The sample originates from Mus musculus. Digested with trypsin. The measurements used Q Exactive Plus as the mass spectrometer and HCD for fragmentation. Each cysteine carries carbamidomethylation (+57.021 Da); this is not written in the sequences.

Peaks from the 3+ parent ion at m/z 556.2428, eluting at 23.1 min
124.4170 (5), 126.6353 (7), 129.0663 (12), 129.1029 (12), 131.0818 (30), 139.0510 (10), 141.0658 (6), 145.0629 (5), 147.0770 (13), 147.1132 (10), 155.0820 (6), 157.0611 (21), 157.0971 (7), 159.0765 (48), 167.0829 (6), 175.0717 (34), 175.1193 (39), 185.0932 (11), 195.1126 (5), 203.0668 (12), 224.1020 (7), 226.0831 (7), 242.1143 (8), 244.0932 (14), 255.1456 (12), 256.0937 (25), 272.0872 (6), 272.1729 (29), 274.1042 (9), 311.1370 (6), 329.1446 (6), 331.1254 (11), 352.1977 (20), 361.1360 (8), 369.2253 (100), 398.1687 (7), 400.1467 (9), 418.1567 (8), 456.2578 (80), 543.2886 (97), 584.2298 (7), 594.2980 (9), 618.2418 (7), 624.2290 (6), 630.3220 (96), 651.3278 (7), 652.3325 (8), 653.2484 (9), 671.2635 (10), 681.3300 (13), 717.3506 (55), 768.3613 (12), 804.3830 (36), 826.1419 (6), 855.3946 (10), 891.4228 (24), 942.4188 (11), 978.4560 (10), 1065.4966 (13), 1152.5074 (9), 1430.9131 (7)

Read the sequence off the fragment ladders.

With m/z 556.2428 and charge 3+, the precursor has a neutral mass of 1665.707 Da.

Stepping through the y ions from the C-terminus, beginning from water plus a proton (19.018):
y1 175.1193: +156.1015 = R
y2 272.1729: +97.0536 = P
y3 369.2253: +97.0524 = P
y4 456.2578: +87.0325 = S
y5 543.2886: +87.0308 = S
y6 630.3220: +87.0334 = S
y7 717.3506: +87.0286 = S
y8 804.3830: +87.0324 = S
y9 891.4228: +87.0398 = S
y10 978.4560: +87.0332 = S
y11 1065.4966: +87.0406 = S
Last y -> MH+ (whole peptide): 601.22 = residues not identified by this step

b ions read from the N-terminal end; the starting point is a proton (1.007):
b2 159.0765: +158.0692 = maybe A + S, or G + T; order not shown
b3 274.1042: +115.0277 = D
b4 361.1360: +87.0318 = S
b5 418.1567: +57.0207 = G

Across the two ladders, b 418.1567 to the complement of y 1065.4966: 184.07 = maybe P + S; order not shown

From these steps alone: [158.0692 Da]DSG[184.07 Da]SSSSSSSSPPR.

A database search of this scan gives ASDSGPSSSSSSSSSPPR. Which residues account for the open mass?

The gap of 158.0692 is AS, calculated 158.069.
The gap of 184.07 is PS, calculated 184.085.
Whole peptide: calculated 1665.708 Da, measured 1665.707.

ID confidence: 99%
Peak assignments:
369.23,y3
543.29,y5
630.32,y6
456.26,y4
717.35,y7
159.08,b2
175.12,y1
804.38,y8
175.07,int SS
131.08,a2
272.17,y2
256.09,b3-H2O
891.42,y9
157.06,int SS-H2O
352.20,y3-NH3
147.08,int SS-CO
1065.50,y11
255.15,y2-NH3
203.07,int SD
185.09,int PS
671.26,b8-H2O
978.46,y10
274.10,b3
400.15,b5-H2O
1152.51,y12
242.11,int SGP
361.14,b4
418.16,b5
224.10,int SGP-H2O
157.10,int PS-CO
584.23,b7-H2O
141.07,b2-H2O
167.08,int PS-H2O
155.08,int GP
329.14,int SGPS
145.06,int SG
195.11,int PP